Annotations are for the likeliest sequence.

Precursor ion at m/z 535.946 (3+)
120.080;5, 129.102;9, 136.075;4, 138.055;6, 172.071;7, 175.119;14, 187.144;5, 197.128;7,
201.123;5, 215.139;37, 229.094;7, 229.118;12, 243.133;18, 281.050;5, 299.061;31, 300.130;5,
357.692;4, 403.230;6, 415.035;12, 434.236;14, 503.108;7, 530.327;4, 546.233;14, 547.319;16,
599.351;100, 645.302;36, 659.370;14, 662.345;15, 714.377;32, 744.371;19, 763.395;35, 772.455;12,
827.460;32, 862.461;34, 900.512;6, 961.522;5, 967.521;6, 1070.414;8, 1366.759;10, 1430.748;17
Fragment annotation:
175.119 → y1+
434.236 → y4+
547.319 → y5+
662.345 → y6+
763.395 → y7+
862.461 → y8+
961.522 → y9+
546.233 → b6+
645.302 → b7+
744.371 → b8+
Possible identities:
1) AM[Oxidation]GAAQVVVTDLSATR (0.99)
PTMs: oxidation on M2
Intensity explained: 32%
Bonds covered: 8 of 15
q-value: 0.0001
Neutral mass: 1604.816 Da
Order taken from the database: A1-Q6, S13-T15

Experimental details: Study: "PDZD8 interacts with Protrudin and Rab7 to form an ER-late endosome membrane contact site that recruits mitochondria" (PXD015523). The sample was obtained from Homo sapiens. Conditions of this sample: strain: HCT116; material: cells; treatment: DSP crosslinking; extract: immunoprecipitation, on-bead tryptic digest. The digestion used trypsin. MS used: Q Exactive Plus. Where isotope peaks gave a fragment's charge, it was converted to its singly charged m/z.